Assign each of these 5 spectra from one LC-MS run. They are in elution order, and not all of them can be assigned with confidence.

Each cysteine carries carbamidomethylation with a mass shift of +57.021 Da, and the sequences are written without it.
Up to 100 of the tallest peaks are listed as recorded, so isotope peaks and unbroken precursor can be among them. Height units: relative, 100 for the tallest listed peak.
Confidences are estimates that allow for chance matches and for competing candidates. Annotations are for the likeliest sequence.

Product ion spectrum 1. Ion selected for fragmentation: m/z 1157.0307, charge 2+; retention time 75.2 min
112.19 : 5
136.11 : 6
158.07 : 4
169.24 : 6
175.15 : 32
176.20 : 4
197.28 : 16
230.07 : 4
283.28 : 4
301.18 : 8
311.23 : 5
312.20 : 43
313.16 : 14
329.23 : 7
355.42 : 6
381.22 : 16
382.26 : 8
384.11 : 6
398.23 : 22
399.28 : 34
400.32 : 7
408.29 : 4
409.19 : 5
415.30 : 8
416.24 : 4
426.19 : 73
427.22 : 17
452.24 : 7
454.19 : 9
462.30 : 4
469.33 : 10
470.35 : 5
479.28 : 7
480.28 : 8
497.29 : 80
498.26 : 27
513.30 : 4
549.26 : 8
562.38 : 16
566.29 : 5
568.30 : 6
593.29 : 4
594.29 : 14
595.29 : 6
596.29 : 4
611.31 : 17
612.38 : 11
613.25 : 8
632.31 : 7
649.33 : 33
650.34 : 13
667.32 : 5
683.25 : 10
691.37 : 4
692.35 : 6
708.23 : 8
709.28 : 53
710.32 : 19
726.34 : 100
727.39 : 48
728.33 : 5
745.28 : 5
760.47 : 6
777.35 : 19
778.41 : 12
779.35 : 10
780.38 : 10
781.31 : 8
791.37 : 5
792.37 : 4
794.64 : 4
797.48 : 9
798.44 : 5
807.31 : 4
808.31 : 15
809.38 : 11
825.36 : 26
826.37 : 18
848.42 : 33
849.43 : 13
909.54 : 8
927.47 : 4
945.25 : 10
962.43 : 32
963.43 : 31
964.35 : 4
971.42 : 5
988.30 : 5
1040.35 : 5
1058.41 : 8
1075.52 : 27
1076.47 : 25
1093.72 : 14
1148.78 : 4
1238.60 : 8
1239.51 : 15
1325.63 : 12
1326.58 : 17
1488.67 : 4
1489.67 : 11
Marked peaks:
112.19,a1
136.11,imm Y
158.07,y1-NH3
169.24,a2
175.15,y1
197.28,b2
312.20,y2 or b3
381.22,y3-H2O
398.23,a4
399.28,y3
400.32,y3 isotope
408.29,b4-H2O
409.19,b4-NH3
426.19,b4
427.22,b4 isotope
469.33,a5
479.28,b5-H2O
480.28,b5-NH3
497.29,b5
498.26,b5 isotope
562.38,y4
593.29,b6-H2O
594.29,b6-NH3
595.29,b6-NH3 isotope
611.31,b6
632.31,y5-NH3
649.33,y5
650.34,y5 isotope
708.23,b7-H2O
709.28,b7-NH3
710.32,b7-NH3 isotope
726.34,b7
727.39,b7 isotope
777.35,y6
778.41,y6 isotope
797.48,a8
807.31,b8-H2O
808.31,b8-NH3
825.36,b8
826.37,b8 isotope
848.42,y7
849.43,y7 isotope
962.43,y8
971.42,b9-NH3
1075.52,y9 or b10
1325.63,y11
1488.67,y12
First choice: (+26)-LGDNANDVYSYLNAQSYSHR
How sure: moderate, 75%

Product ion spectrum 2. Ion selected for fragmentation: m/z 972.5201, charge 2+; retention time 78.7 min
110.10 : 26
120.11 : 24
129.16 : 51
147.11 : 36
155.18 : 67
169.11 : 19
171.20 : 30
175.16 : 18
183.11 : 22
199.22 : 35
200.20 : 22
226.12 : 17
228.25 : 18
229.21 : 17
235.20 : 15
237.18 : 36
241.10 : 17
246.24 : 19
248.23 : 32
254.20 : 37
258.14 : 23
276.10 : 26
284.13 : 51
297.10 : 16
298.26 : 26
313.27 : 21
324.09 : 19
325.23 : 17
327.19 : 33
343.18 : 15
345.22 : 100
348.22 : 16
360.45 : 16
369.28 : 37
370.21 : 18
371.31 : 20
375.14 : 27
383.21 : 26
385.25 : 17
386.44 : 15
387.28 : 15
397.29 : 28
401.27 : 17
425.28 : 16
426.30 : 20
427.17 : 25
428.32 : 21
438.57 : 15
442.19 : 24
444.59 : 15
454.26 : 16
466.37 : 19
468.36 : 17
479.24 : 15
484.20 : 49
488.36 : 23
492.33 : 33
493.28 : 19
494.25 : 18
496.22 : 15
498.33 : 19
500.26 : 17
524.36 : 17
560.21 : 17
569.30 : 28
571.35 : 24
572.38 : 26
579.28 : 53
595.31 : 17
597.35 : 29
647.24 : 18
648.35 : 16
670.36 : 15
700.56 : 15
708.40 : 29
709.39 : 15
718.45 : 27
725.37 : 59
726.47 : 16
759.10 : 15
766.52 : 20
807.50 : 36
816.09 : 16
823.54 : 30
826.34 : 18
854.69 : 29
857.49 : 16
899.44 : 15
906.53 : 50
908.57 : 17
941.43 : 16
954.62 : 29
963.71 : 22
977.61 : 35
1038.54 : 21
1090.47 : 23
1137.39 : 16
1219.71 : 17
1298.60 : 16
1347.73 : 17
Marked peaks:
120.11,imm F
129.16,y1-H2O
147.11,y1
237.18,b2-NH3
248.23,y2
254.20,b2
345.22,y3
369.28,b3
484.20,b4
492.33,y4
569.30,a5 or b10++
579.28,y5
597.35,b5
708.40,y6 or b6-NH3
725.37,b6
726.47,b6 isotope
807.50,y7
906.53,y8
963.71,prec-H2O++
977.61,y9
1038.54,b9
1219.71,y11
1347.73,y12
First choice: (+26)-VKDDLQELAVVESFPTK
How sure: high, 85%

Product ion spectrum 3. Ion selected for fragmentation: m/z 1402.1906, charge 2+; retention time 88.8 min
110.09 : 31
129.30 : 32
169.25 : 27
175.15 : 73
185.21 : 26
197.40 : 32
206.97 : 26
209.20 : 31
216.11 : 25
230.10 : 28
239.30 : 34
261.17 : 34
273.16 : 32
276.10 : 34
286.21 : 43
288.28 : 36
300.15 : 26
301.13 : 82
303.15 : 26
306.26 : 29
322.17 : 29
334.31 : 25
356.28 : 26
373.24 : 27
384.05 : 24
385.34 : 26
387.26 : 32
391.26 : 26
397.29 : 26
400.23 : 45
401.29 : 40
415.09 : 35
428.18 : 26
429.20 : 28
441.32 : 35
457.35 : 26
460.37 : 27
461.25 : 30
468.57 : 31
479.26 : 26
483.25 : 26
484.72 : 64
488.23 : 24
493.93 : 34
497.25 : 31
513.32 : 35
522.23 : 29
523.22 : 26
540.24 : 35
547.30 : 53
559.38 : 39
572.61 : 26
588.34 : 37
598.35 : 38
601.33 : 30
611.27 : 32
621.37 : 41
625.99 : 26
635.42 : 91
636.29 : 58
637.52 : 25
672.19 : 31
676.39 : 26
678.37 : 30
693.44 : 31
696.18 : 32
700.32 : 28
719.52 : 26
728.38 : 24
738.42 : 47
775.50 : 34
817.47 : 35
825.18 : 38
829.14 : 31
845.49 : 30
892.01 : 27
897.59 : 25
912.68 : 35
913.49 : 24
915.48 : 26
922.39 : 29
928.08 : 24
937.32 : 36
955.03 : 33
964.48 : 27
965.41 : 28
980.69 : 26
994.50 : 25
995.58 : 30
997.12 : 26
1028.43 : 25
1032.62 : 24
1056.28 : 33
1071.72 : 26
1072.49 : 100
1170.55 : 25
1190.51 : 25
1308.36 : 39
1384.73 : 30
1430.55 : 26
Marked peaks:
110.09,imm H
175.15,y1
273.16,a2
301.13,b2
322.17,y2
400.23,b3
522.23,y4
547.30,b4
635.42,y5
964.48,y8
1071.72,y18++
First choice: NWVM(ox)IPHVTHFDKTDITDLEAFR at M+2
How sure: moderate, 80%

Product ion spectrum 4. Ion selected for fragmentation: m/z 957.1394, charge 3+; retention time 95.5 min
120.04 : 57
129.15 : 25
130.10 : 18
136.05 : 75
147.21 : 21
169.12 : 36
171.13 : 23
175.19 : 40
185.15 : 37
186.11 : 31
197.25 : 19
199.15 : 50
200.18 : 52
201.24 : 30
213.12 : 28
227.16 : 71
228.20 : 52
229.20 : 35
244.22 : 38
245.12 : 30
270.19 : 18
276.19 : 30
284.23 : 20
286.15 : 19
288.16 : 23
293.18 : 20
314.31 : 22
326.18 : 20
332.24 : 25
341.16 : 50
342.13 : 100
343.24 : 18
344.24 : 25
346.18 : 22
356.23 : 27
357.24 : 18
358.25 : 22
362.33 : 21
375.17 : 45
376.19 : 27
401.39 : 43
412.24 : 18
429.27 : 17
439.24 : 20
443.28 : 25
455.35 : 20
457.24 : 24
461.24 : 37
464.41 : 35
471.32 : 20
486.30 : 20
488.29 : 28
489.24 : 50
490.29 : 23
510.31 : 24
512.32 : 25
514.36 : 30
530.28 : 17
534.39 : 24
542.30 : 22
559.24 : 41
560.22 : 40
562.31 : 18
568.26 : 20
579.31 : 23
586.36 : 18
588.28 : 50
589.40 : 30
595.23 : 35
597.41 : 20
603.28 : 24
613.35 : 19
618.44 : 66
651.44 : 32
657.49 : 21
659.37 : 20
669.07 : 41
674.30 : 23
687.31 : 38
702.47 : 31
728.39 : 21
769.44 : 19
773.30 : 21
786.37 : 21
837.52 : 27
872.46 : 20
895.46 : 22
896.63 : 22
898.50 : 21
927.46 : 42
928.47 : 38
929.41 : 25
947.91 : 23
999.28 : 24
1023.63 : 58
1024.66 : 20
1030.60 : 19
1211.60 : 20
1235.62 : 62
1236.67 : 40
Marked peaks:
120.04,imm F
175.19,y1
270.19,y2-H2O
288.16,y2
401.39,y3
412.24,b4
510.31,b5-NH3
514.36,y4
618.44,y11++
651.44,y5
669.07,y12++
674.30,b6
773.30,b7
837.52,y7
872.46,b8
895.46,y24+++
999.28,y18++
1023.63,y9
1024.66,y9 isotope
1235.62,y11
1236.67,y11 isotope
First choice: ANPEDFVVVEDLGFTPDGEGEHILLR at M+1
How sure: very high, 99%

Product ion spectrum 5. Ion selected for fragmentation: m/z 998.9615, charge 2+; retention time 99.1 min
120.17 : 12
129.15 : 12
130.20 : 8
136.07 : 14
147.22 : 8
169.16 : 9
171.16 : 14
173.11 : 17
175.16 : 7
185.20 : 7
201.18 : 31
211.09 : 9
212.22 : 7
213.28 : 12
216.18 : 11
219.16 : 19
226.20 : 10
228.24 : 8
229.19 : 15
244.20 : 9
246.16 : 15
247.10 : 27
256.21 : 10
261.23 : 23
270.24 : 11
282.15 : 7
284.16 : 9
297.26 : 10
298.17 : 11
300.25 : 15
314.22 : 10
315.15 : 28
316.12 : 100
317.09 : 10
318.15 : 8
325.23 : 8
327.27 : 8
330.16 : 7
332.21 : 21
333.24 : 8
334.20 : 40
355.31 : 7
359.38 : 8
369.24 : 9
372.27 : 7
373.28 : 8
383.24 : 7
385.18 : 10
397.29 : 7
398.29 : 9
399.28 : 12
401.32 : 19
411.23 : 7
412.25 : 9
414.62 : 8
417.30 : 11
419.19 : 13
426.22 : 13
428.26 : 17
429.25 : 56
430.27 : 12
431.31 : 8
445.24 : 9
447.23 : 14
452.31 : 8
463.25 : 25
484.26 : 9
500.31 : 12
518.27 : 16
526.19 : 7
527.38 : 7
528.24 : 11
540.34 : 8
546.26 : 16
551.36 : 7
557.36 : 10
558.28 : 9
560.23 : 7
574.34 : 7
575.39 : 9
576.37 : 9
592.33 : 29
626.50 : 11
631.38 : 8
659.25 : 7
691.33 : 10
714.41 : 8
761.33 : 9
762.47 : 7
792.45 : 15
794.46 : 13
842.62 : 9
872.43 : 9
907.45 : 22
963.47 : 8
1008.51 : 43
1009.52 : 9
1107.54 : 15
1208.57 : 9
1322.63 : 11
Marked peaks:
129.15,y1-H2O
147.22,y1
219.16,a2
229.19,b2-H2O
244.20,y2-NH3
247.10,b2
261.23,y2
314.22,y3-H2O
315.15,y3-NH3
316.12,b3-H2O
332.21,y3
334.20,b3
419.19,a4
429.25,b4-H2O
445.24,y4-H2O
447.23,b4
463.25,y4
518.27,a5
528.24,b5-H2O
546.26,b5
574.34,y5-H2O
592.33,y5
691.33,y6
761.33,a7
792.45,y7
872.43,b8-H2O
907.45,y8
1008.51,y9
1009.52,y9 isotope
1107.54,y10
1208.57,y11
1322.63,y12
First choice: N(deam)MSIVENTVTDTVEMANK
How sure: high, 90%

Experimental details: Species: Salmonella phage SPN3US. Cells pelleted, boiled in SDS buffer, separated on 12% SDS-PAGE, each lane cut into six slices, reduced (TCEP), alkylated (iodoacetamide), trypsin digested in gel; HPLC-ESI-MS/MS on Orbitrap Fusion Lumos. Recorded for this sample: material: cells; medium: M9CA medium with glucose. Digestion of the proteins employed trypsin. Instrument of acquisition: Orbitrap Fusion Lumos. Low-resolution MS/MS; allow 0.5 m/z on fragment masses.